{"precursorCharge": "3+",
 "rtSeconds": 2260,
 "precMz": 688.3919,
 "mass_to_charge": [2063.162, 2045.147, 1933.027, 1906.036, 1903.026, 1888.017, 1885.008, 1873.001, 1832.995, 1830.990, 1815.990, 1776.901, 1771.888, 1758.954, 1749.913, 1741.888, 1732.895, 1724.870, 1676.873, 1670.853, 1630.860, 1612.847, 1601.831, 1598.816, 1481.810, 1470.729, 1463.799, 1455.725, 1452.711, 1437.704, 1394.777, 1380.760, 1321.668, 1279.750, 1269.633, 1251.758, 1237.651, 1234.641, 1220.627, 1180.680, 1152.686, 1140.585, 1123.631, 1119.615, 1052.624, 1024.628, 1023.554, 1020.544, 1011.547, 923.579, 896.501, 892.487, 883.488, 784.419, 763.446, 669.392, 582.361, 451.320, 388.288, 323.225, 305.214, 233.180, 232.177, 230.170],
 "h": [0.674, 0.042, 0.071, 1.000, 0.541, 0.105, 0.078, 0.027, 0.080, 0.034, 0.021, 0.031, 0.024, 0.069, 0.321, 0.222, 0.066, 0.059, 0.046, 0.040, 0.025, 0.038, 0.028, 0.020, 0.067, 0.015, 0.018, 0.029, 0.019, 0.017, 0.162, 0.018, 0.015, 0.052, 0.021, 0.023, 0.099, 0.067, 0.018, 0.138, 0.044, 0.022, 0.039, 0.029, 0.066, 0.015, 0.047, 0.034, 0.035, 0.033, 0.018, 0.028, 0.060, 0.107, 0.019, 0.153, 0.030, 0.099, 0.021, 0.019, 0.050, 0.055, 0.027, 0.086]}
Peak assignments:
305.214 → tag ion
451.320 → y_1+
582.361 → y_2+
669.392 → y_3+
784.419 → y_4+
883.488 → y_5+
923.579 → b_3+
1011.547 → y_6+
1024.628 → a_4+
1052.624 → b_4+
1140.585 → y_7+
1152.686 → a_5+
1180.680 → b_5+
1251.758 → a_6+
1269.633 → y_8+
1279.750 → b_6+
1394.777 → b_7+
1463.799 → b_8-H2O+
1481.810 → b_8+
1612.847 → b_9+
2063.162 → precursor+
Ranking:
1) [TMTpro]-GK[TMTpro]EEQVDSMK[TMTpro]: 99%
Chemical formula: C70[13C]21H154N16[15N]6O28S
Mass error: -0.6 ppm
Explained intensity: 34%
Backbone bonds with an ion: 8 of 9
Taxon: Rattus norvegicus
Observed mass: 2062.154 Da
Residues the ladder does not order: G1-K2

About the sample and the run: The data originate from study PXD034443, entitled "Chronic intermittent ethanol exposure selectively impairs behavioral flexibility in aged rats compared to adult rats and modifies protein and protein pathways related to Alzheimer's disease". organism=Rattus norvegicus. Sample conditions: material: hippocampus; time: aged (70 weeks old at start); tmt mix: ethanol gavage and water gavage rats; fraction: 24. Proteolysis: trypsin. Data were collected on Q Exactive HF.